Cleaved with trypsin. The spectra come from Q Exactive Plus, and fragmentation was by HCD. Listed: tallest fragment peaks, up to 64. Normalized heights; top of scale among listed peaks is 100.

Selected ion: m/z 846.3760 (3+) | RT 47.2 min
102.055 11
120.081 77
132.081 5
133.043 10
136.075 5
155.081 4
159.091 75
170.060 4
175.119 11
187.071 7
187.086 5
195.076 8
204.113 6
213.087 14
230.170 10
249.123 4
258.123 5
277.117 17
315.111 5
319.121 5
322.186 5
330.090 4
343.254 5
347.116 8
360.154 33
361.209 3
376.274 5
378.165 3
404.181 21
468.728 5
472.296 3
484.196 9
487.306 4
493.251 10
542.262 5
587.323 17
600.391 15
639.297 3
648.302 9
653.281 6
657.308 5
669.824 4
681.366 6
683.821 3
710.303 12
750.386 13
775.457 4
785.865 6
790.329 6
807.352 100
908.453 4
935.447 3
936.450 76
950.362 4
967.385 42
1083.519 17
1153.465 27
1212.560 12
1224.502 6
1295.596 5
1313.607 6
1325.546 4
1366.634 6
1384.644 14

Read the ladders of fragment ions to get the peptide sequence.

Precursor at m/z 846.3760 and 3+, hence neutral mass 2536.106 Da.

y ladder, starting at 19.018 for water plus a proton, read from the C-terminus:
y1 175.119: +156.101 = R
y2 322.186: +147.067 = F
y4 493.251: +171.065 = maybe G + N; order not shown
y5 653.281: +160.030 = C(+57.02)
y6 710.303: +57.022 = G
y7 807.352: +97.049 = P
y8 967.385: +160.033 = C(+57.02)
y9 1153.465: +186.080 = W
y10 1224.502: +71.037 = A
y11 1325.546: +101.044 = T
From the last y ion to the intact peptide (MH+): 1211.57 = an unread stretch

b series from the N-terminal end, starting value H+ (1.007):
b1 343.254: +342.247 = L/I with the terminal +229.16
b2 472.296: +129.042 = E
b3 587.323: +115.027 = D
b4 750.386: +163.063 = Y
b? 936.450: +186.064 = maybe W, or A + D, or E + G; order not shown
b? 1083.519: +147.069 = F
b? 1212.560: +129.041 = E
b? 1313.607: +101.047 = T
b? 1384.644: +71.037 = A

From these steps alone: [TMT6plex]-LEDY{186.064}FETAWC[Carbamidomethyl]PGC[Carbamidomethyl]{171.065}FR. Read L as L or I.

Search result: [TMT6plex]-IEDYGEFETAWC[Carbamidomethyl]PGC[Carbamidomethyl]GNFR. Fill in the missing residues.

- GE: calculated 186.064, observed 186.064
- GN: calculated 171.064, observed 171.065
Peptide mass: 2536.099 Da (calculated).

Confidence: confident, 99%
Annotation: immonium E (102.06); immonium F (120.08); immonium C(cam) (133.04); immonium Y (136.08); internal PG (155.08); immonium W (159.09); y1 (175.12); internal GE (187.07); whole tag (230.17); internal EF-CO (249.12); internal AW (258.12); internal EF (277.12); internal C[Carbamidomethyl]PG (315.11); internal WC[Carbamidomethyl]-CO (319.12); y2 (322.19); b1 (343.25); internal WC[Carbamidomethyl] (347.12); internal FET-H2O (360.15); internal FET (378.17); y7²⁺ (404.18); b2 (472.30); y8²⁺ (484.20); y4 (493.25); b3 (587.32); y5 (653.28); y6 (710.30); b4 (750.39); y7-NH3 (790.33); y7 (807.35); a6 (908.45); b6 (936.45); y8-NH3 (950.36); y8 (967.39); b7 (1083.52); y9 (1153.47); b8 (1212.56); y10 (1224.50); b9-H2O (1295.60); b9 (1313.61); y11 (1325.55); b10-H2O (1366.63); b10 (1384.64)